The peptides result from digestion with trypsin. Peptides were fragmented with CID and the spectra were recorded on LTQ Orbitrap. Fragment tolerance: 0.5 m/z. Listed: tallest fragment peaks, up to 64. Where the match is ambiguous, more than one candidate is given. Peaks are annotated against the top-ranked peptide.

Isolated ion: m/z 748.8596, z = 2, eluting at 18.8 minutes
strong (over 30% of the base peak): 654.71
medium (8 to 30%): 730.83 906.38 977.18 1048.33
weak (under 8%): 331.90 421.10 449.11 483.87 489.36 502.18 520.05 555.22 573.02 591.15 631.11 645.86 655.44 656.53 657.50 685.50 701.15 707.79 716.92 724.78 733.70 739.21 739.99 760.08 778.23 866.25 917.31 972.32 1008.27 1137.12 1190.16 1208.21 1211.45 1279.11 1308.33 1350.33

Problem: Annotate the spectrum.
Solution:
mz,ion
654.71,y13 2+
1048.33,y11
977.18,y10
906.38,y9
645.86,y13-H2O 2+
1208.21,b12
1350.33,b14
778.23,y8
502.18,b5-H2O
1308.33,y13
1137.12,b11
1008.27,b10

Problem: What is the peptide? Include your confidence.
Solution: STPYAAQM[Oxidation]AAEAAAK, firm, 99%

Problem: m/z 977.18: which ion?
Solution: m/z 977.18: y10, the last 10 residues (AQMAAEAAAK), charge 1+.